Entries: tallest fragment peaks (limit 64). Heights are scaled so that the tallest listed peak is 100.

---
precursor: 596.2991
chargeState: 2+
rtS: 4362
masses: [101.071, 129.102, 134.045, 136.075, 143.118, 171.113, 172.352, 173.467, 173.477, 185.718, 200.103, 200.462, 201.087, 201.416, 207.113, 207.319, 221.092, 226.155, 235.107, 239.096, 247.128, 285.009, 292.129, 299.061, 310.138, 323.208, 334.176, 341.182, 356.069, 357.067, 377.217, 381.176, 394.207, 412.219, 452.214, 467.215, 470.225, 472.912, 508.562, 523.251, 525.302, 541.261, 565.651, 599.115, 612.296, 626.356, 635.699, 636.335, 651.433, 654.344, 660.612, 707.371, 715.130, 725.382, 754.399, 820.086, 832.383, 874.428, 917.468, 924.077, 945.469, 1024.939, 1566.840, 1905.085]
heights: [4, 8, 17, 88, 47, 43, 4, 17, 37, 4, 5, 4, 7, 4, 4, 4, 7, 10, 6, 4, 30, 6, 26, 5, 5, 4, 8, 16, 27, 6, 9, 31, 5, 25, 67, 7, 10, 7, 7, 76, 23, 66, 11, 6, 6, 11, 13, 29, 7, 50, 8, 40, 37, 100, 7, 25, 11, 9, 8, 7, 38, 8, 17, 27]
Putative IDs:
1) EPTAAAIAYGLD, more likely than not
2) EPTAAALAYGLD, less likely
The sequence fits with Ile and with Leu.
Neutral mass: 1190.584 Da
Assigned peaks (best match):
* 134.05 = y1
* 136.08 = Y immonium
* 143.12 = int GL-CO
* 171.11 = int GL
* 207.11 = int AY-CO
* 221.09 = int YG
* 235.11 = int AY
* 247.13 = y2
* 292.13 = int AYG
* 310.14 = b3-H2O
* 334.18 = int YGL
* 341.18 = int PTAA
* 381.18 = b4-H2O
* 412.22 = int PTAAA
* 452.21 = b5-H2O
* 467.22 = y4
* 470.23 = b5
* 523.25 = b6-H2O
* 525.30 = int PTAAAI
* 541.26 = b6
* 636.34 = b7-H2O
* 654.34 = b7
* 707.37 = b8-H2O
* 725.38 = b8
* 917.47 = a10
* 945.47 = b10

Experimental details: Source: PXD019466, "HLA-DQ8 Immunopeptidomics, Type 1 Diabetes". Species: Homo sapiens. Conditions of this sample: material: B lymphoblastoid cells (EBV-transformed), HLA-DQ8 immunopurified peptides; extract: anti-HLA-DQ immunoaffinity, acid elution. Take into account that no protease digestion was applied to these peptides. Instrument of acquisition: Orbitrap Fusion.